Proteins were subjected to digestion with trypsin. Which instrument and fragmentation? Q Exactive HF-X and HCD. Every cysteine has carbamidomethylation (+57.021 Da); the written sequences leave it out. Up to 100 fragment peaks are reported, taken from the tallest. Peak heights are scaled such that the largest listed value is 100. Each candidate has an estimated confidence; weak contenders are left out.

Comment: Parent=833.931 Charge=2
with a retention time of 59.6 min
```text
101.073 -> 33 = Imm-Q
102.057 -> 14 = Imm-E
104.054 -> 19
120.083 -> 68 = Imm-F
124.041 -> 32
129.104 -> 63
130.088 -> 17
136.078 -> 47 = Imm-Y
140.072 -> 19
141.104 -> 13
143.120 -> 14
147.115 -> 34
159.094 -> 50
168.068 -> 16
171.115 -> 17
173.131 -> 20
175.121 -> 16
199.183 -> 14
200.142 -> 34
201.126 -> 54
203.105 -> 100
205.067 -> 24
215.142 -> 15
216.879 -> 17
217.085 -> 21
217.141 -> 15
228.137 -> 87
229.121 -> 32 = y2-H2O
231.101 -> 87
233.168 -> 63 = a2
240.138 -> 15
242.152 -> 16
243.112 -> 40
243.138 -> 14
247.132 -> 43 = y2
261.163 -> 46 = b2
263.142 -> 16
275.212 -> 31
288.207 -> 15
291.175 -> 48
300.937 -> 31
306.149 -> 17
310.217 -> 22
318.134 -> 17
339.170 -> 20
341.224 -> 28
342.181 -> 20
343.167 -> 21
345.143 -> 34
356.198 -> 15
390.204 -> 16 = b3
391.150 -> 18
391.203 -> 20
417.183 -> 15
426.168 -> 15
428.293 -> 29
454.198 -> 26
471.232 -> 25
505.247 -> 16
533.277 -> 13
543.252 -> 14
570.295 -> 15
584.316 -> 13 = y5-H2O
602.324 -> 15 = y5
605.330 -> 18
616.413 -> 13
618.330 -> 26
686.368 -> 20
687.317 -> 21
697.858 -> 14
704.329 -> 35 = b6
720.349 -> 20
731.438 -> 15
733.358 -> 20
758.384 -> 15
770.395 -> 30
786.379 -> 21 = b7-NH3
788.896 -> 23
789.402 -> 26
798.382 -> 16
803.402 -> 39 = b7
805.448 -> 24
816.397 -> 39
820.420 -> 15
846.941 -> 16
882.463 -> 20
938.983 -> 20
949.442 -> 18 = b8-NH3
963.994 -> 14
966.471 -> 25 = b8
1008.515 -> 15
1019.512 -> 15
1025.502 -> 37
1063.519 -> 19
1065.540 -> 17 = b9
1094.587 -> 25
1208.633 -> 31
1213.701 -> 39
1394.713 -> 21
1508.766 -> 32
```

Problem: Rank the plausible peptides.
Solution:
1) FIEENAVYVQNLDI | very strong

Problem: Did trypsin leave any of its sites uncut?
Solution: None were missed.

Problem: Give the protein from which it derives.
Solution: DNA gyrase subunit B (gyrB, A0AAW9K592, Carnobacterium maltaromaticum), residues 632 to 645.